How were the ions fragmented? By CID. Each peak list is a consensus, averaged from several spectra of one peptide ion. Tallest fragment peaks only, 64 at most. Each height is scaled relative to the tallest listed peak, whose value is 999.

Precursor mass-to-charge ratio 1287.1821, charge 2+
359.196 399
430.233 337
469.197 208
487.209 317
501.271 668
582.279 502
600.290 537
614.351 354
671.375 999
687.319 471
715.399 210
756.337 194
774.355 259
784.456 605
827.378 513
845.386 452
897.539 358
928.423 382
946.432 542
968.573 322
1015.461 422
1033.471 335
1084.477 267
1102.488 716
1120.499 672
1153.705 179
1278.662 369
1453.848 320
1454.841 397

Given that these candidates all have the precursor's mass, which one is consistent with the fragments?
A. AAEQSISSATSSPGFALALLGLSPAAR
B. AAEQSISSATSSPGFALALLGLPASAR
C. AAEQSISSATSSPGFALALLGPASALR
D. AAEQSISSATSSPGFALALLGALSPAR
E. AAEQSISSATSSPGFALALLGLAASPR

The answer is E, AAEQSISSATSSPGFALALLGLAASPR.

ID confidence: 99%
What each peak is: y7+ 671.375, b12-H2O+ 1102.488, b12+ 1120.499, y5+ 501.271, y8+ 784.456, b10+ 946.432, b6+ 600.290, b9-H2O+ 827.378, b6-H2O+ 582.279, b7+ 687.319, b9+ 845.386, b11-H2O+ 1015.461, y3+ 359.196, y15+ iso1 1454.841, b10-H2O+ 928.423, precursor-NH3++ 1278.662, y9+ 897.539, y6+ 614.351, y4+ 430.233, b11+ 1033.471, y10+ 968.573, y15+ 1453.848, b5+ 487.209, b8+ 774.355, b5-H2O+ 469.197, b8-H2O+ 756.337